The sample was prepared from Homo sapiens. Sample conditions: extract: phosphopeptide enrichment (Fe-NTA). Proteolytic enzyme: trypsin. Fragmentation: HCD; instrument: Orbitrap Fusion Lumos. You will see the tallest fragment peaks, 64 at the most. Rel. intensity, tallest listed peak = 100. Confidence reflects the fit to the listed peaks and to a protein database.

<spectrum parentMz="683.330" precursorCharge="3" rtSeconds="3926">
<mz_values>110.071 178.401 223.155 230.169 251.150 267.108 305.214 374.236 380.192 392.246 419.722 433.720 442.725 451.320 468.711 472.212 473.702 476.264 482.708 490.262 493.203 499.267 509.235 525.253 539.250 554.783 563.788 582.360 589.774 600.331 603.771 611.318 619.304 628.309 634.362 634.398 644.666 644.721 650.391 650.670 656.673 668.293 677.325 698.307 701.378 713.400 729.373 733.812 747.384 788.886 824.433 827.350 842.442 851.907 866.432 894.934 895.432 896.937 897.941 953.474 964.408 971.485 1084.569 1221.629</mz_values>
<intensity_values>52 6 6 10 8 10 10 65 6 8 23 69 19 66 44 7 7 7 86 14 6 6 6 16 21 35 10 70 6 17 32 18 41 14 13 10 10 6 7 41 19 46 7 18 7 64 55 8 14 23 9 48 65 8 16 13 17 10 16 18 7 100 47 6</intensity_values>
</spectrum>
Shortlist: {"[+304.2071]-S[+79.9663]PEEHLEEMMK[+304.2071]": 0.99}
Modifications: a TMTpro tag on the N-terminus, phosphorylation on S1 and a TMTpro tag on K11; Calculated monoisotopic mass: 2046.9653 Da; Source protein: Tyrosine-protein kinase BAZ1B (BAZ1B, Q9UIG0); Taxon: Homo sapiens; Precursor neutral mass: 2046.968 Da; Order not fixed by the main ion series: P2-E3
Fragment annotation: [(110.07, "immonium H"), (223.16, "internal HL-28"), (251.15, "internal HL"), (267.11, "internal EH"), (305.21, "cleaved tag"), (380.19, "internal EHL"), (433.72, "b5-98^2+"), (451.32, "y1"), (472.21, "b1"), (473.70, "b5-18^2+"), (482.71, "b5^2+"), (490.26, "b6-98^2+"), (493.20, "internal PEEH"), (509.24, "internal EEHL"), (539.25, "b6^2+"), (554.78, "b7-98^2+"), (582.36, "y2"), (600.33, "b3-98"), (603.77, "b7^2+"), (611.32, "y7^2+"), (619.30, "b8-98^2+"), (650.67, "precursor-98^3+"), (668.29, "b8^2+"), (677.33, "precursor-18^3+"), (698.31, "b3"), (713.40, "y3"), (729.37, "b4-98"), (733.81, "b9^2+"), (788.89, "y10^2+"), (824.43, "y4-18"), (827.35, "b4"), (842.44, "y4"), (866.43, "b5-98"), (953.47, "y5-18"), (964.41, "b5"), (971.49, "y5"), (1084.57, "y6"), (1221.63, "y7")]